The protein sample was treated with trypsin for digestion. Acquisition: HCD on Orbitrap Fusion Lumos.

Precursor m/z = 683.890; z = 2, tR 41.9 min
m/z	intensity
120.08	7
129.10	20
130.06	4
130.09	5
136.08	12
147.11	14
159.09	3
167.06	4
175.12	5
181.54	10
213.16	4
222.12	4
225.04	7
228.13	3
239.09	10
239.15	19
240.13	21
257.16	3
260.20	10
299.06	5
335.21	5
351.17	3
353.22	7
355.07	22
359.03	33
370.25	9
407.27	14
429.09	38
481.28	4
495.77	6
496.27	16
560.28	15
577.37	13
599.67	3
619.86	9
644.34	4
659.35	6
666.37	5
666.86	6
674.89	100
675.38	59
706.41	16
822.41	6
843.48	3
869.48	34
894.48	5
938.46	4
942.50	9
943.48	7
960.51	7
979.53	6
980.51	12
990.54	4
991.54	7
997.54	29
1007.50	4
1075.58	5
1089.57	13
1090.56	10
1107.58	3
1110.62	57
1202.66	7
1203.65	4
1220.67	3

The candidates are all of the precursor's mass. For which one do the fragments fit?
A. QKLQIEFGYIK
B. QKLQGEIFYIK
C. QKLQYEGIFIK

QKLQYEGIFIK, listed as C. Per candidate, the matched b and y ions number 10 for A, 10 for B and 14 for C.

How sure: high
Fragment assignments: {"120.08": "F immonium", "129.10": "y1-H2O", "130.09": "y1-NH3", "136.08": "Y immonium", "147.11": "y1", "239.15": "b2-H2O", "240.13": "b2-NH3", "257.16": "b2", "260.20": "y2", "353.22": "b3-NH3", "370.25": "b3", "407.27": "y3", "481.28": "b4-NH3", "577.37": "y5", "619.86": "y10 2+", "644.34": "b5-NH3", "674.89": "precursor-H2O 2+", "675.38": "precursor-NH3 2+", "706.41": "y6", "869.48": "y7", "942.50": "b8-H2O", "943.48": "b8-NH3", "960.51": "b8", "979.53": "y8-H2O", "980.51": "y8-NH3", "997.54": "y8", "1089.57": "b9-H2O", "1090.56": "b9-NH3", "1107.58": "b9", "1110.62": "y9", "1202.66": "b10-H2O", "1203.65": "b10-NH3", "1220.67": "b10"}